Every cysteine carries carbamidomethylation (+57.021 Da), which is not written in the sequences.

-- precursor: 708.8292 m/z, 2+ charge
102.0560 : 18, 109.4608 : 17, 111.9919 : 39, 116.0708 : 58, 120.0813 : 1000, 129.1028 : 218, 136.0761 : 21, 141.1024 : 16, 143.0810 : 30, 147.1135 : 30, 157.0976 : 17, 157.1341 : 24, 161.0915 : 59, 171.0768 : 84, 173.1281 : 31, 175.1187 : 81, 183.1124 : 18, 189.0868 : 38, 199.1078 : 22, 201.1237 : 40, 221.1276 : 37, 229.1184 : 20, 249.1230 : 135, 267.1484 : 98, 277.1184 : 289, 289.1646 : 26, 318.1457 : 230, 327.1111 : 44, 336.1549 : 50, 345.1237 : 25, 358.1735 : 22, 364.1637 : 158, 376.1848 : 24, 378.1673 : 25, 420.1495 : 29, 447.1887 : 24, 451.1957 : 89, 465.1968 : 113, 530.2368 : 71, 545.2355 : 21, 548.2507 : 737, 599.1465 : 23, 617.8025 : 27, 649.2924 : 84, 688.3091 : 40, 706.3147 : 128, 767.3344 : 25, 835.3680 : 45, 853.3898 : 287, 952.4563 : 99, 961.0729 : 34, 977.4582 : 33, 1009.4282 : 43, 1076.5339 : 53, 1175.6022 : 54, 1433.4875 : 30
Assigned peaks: 147.1135 y1; 364.1637 y3; 451.1957 y4; 548.2507 y5; 649.2924 y6; 706.3147 y7; 853.3898 y8; 952.4563 y9; 189.0868 b2; 336.1549 b3; 465.1968 b4; 129.1028 y1-H2O; 530.2368 y5-H2O; 688.3091 y7-H2O; 835.3680 y8-H2O; 171.0768 b2-H2O; 318.1457 b3-H2O; 447.1887 b4-H2O; 161.0915 a2; 199.1078 int(TP); 201.1237 int(EV-CO); 221.1276 int(TF-CO); 229.1184 int(EV); 249.1230 int(TF); 277.1184 int(FE); 327.1111 int(PSC-H2O); 345.1237 int(PSC); 358.1735 int(FEV-H2O); 376.1848 int(FEV); 378.1673 int(TFE); 102.0560 imm E; 120.0813 imm F
Putative peptide: STFEVFGTPSCGK
Posterior probability: 99%
Competing matches: none
Formula: C62H93N15O21S | Bond coverage: 10 of 12 | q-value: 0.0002 | Source protein: TldD/PmbA (TPE_1904, S6A0U9) | Position in protein: 451-463 | Precursor neutral mass: 1415.644 Da | Stretches of unproven order: S1-T2, C11-G12

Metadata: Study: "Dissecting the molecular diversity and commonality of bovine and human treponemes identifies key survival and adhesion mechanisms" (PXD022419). The proteins had been digested by trypsin. Note that the instrument was Q Exactive.